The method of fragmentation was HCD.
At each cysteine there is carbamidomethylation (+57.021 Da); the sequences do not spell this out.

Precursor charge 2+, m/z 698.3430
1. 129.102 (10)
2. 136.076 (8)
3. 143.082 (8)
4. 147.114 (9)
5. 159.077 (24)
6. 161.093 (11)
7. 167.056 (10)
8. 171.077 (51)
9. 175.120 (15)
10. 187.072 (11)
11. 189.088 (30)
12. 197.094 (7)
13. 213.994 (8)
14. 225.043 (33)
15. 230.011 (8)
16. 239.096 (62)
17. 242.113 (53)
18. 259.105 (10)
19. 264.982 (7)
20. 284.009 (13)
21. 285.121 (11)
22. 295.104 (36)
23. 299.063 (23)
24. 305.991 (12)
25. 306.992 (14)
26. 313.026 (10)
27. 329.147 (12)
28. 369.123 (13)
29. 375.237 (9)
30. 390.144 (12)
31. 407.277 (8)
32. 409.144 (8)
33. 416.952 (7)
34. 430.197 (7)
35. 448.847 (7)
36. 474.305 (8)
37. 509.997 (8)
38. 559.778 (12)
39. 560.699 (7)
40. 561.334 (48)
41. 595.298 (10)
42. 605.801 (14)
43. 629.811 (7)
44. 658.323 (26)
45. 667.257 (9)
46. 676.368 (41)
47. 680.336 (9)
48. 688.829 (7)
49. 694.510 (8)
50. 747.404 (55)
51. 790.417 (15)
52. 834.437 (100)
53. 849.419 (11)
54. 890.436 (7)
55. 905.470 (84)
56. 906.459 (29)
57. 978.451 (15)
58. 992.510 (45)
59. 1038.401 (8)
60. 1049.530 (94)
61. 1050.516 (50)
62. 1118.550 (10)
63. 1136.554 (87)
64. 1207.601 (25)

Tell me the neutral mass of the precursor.
1394.671 Da, which is the difference m/z − 1.00728 multiplied by 2.

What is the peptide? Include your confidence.
TSASGSASADSVLSR
Posterior probability: 0.99

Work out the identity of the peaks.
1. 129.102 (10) unassigned
2. 136.076 (8) unassigned
3. 143.082 (8) unassigned
4. 147.114 (9) unassigned
5. 159.077 (24) int. SA
6. 161.093 (11) a2
7. 167.056 (10) unassigned
8. 171.077 (51) b2-H2O
9. 175.120 (15) y1
10. 187.072 (11) int. AD
11. 189.088 (30) b2
12. 197.094 (7) unassigned
13. 213.994 (8) unassigned
14. 225.043 (33) unassigned
15. 230.011 (8) unassigned
16. 239.096 (62) unassigned
17. 242.113 (53) b3-H2O
18. 259.105 (10) unassigned
19. 264.982 (7) unassigned
20. 284.009 (13) unassigned
21. 285.121 (11) unassigned
22. 295.104 (36) unassigned
23. 299.063 (23) unassigned
24. 305.991 (12) unassigned
25. 306.992 (14) unassigned
26. 313.026 (10) unassigned
27. 329.147 (12) b4-H2O
28. 369.123 (13) unassigned
29. 375.237 (9) y3
30. 390.144 (12) unassigned
31. 407.277 (8) unassigned
32. 409.144 (8) unassigned
33. 416.952 (7) unassigned
34. 430.197 (7) unassigned
35. 448.847 (7) unassigned
36. 474.305 (8) y4
37. 509.997 (8) unassigned
38. 559.778 (12) y12-H2O++
39. 560.699 (7) unassigned
40. 561.334 (48) y5
41. 595.298 (10) y13-H2O++
42. 605.801 (14) unassigned
43. 629.811 (7) unassigned
44. 658.323 (26) unassigned
45. 667.257 (9) unassigned
46. 676.368 (41) y6
47. 680.336 (9) unassigned
48. 688.829 (7) unassigned
49. 694.510 (8) unassigned
50. 747.404 (55) y7
51. 790.417 (15) unassigned
52. 834.437 (100) y8
53. 849.419 (11) unassigned
54. 890.436 (7) unassigned
55. 905.470 (84) y9
56. 906.459 (29) unassigned
57. 978.451 (15) unassigned
58. 992.510 (45) y10
59. 1038.401 (8) unassigned
60. 1049.530 (94) y11
61. 1050.516 (50) unassigned
62. 1118.550 (10) y12-H2O
63. 1136.554 (87) y12
64. 1207.601 (25) y13